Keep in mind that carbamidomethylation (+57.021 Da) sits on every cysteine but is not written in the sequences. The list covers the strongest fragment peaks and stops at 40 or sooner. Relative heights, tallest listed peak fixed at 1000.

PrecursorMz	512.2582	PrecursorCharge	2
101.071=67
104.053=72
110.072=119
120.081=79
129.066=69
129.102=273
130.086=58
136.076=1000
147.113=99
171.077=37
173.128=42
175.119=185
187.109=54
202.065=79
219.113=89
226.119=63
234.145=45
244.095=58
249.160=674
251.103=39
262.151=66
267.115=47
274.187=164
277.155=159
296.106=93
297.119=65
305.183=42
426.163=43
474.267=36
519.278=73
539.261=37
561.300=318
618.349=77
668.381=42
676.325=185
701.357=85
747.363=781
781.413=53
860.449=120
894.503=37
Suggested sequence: YLADSAEVR, probability 99%
Modifications: none
Elemental formula: C44H70N12O16
Mass error: -1.4 ppm
Share of listed intensity explained: 63%
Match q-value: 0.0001
Residues whose order the peaks leave open: A6-E7
Ions assigned:
- y1+, 175.119
- y2+, 274.187
- y4+, 474.267
- y5+, 561.300
- y6+, 676.325
- y7+, 747.363
- y8+, 860.449
- b2+, 277.155
- a2+, 249.160
- imm(Y), 136.076

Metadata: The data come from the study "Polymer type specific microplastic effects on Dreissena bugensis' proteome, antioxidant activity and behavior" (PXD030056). The sample was obtained from Dreissena rostriformis bugensis. Recorded for this sample: material: digestive gland. Digestion enzyme: trypsin. Data were collected on Q Exactive HF-X.